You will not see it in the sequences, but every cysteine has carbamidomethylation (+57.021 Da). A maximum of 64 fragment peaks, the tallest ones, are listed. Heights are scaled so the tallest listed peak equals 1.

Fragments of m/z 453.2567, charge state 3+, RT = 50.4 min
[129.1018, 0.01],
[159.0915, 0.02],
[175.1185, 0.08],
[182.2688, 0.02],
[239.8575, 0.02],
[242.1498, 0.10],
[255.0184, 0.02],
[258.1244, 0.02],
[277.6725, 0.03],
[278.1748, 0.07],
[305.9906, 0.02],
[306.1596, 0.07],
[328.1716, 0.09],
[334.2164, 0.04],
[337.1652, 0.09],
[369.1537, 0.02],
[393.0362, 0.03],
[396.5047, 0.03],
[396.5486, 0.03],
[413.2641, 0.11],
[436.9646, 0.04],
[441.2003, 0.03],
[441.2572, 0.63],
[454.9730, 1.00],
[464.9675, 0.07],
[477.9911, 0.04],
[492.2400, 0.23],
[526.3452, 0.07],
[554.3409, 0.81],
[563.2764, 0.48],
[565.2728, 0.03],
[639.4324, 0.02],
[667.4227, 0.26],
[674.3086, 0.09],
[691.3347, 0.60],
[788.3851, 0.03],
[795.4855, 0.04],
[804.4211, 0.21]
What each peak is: {"175.1185": "y1", "306.1596": "y2", "492.2400": "y3", "563.2764": "y4", "691.3347": "y5", "804.4211": "y6", "328.1716": "b3", "441.2572": "b4", "554.3409": "b5", "277.6725": "b5²⁺", "667.4227": "b6", "334.2164": "b6²⁺", "795.4855": "b7", "674.3086": "y5-NH3", "413.2641": "a4", "526.3452": "a5", "639.4324": "a6", "242.1498": "internal LQ", "258.1244": "internal AW", "159.0915": "immonium W"}
Top candidate: RGNLLLQAWMR, probability 0.99
Mods: none; Elemental formula: C60H100N20O14S; Monoisotopic mass: 1356.7449 Da; Error: +2.5 ppm; Bond coverage: 8 of 10; Protein match: CMT1A duplicated region transcript 15 protein (CDRT15, Q96T59); Residues: 159-169; Organism: Homo sapiens; Measured neutral mass: 1356.748 Da

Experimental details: The sample derives from Homo sapiens. Fragmentation technique: HCD.